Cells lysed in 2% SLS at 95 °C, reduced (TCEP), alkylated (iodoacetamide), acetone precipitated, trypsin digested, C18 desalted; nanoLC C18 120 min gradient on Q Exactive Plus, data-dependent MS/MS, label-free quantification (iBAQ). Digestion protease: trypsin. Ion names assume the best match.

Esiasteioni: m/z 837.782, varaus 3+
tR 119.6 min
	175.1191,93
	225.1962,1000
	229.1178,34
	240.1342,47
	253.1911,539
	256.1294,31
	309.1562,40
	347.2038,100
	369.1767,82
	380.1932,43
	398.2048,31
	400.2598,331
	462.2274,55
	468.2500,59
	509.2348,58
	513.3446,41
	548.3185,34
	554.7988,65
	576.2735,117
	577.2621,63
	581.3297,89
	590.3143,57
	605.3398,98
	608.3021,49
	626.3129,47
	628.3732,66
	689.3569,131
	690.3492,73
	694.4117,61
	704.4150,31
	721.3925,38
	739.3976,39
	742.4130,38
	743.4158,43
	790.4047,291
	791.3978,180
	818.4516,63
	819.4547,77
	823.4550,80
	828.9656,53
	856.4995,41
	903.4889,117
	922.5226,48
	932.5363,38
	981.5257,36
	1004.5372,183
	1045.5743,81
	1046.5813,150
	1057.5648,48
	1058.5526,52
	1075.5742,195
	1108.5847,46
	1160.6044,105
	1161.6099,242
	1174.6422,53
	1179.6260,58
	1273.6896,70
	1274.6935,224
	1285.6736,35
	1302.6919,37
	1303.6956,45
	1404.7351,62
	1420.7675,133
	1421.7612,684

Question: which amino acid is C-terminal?
R, arginine.

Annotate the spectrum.
| m/z | ion |
|---|---|
| 175.12 | y1 |
| 240.13 | internal-APA |
| 256.13 | b3 |
| 309.16 | b4-H2O |
| 347.20 | y3 |
| 369.18 | internal-PAAE |
| 380.19 | b5-H2O |
| 398.20 | b5 |
| 462.23 | y4 |
| 509.23 | b6-H2O |
| 576.27 | y5 |
| 581.33 | internal-PAAEVL |
| 608.30 | b7-H2O |
| 626.31 | b7 |
| 689.36 | y6 |
| 721.39 | b8-H2O |
| 739.40 | b8 |
| 790.40 | y7 |
| 903.49 | y8 |
| 981.53 | b10 |
| 1004.54 | y9 |
| 1057.56 | y20²⁺ |
| 1058.55 | y10-NH3 |
| 1075.57 | y10 |
| 1174.64 | y11 |
| 1285.67 | y13-NH3 |
| 1302.69 | y13 |
| 1303.70 | y13 isotope |

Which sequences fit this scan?
SAPAAEVLLEVEGAVATLTLNDTAR (0.99)